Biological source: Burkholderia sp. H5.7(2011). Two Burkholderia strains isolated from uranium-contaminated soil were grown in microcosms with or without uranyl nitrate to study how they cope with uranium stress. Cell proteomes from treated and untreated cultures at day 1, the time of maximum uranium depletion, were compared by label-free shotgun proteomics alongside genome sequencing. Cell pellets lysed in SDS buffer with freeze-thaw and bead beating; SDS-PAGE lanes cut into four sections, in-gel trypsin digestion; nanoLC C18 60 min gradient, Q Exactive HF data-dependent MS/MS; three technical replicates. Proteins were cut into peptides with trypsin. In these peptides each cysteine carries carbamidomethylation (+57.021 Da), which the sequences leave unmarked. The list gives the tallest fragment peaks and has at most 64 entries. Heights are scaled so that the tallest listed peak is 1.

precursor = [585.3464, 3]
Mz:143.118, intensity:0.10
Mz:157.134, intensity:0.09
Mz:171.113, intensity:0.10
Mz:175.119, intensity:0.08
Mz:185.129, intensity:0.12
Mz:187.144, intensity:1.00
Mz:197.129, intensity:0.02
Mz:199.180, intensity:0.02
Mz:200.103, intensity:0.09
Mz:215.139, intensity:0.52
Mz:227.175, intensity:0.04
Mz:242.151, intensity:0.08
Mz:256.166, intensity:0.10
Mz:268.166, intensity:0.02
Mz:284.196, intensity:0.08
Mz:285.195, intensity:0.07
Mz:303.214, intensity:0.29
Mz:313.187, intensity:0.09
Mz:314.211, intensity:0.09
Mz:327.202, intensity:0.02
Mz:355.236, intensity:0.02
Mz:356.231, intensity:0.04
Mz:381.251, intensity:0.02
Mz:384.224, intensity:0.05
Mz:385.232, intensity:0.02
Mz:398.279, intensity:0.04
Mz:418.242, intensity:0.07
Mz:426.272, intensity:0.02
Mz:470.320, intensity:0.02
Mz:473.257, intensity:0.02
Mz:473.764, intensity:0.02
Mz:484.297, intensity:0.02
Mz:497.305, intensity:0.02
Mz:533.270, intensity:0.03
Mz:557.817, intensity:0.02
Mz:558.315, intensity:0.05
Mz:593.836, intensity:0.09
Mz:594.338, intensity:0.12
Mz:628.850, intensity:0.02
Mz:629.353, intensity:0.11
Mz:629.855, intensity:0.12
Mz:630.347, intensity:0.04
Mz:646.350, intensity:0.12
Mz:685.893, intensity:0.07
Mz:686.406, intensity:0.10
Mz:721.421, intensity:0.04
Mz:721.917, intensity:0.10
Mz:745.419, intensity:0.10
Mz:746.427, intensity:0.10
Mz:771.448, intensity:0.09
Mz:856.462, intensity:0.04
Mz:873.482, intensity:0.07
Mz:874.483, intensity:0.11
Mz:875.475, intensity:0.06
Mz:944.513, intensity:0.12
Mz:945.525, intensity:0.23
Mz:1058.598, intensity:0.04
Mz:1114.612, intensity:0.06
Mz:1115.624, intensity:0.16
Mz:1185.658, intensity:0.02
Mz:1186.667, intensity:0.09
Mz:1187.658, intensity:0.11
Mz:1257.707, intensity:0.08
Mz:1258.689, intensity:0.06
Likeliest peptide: TLVALAAGLAQVLDDKR
Estimated probability: 0.99
PTMs: none | Monoisotopic mass: 1753.0098 Da | Precursor mass error: +4.3 ppm | Intensity explained: 59% | Cleavages seen: 13 of 16 | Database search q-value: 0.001 | Order not shown by the fragments: T1-L2, A4-L5, G8-L9
Fragment assignments: [(187.144, "a2"), (215.139, "b2"), (303.214, "y2"), (185.129, "internal AL"), (944.513, "y8"), (646.350, "y5"), (171.113, "internal VA"), (745.419, "y6"), (256.166, "internal ALA"), (143.118, "internal VA-CO"), (200.103, "internal AQ"), (157.134, "internal AL-CO"), (314.211, "b3"), (313.187, "internal LAQ"), (175.119, "y1"), (242.151, "internal AGL"), (284.196, "internal LVA"), (873.482, "y7"), (418.242, "y3"), (1114.612, "y10"), (856.462, "y7-NH3"), (533.270, "y4"), (327.202, "internal ALAA"), (197.129, "b2-H2O"), (355.236, "internal VALA"), (628.850, "y12++"), (557.817, "y10++"), (1185.658, "y11")]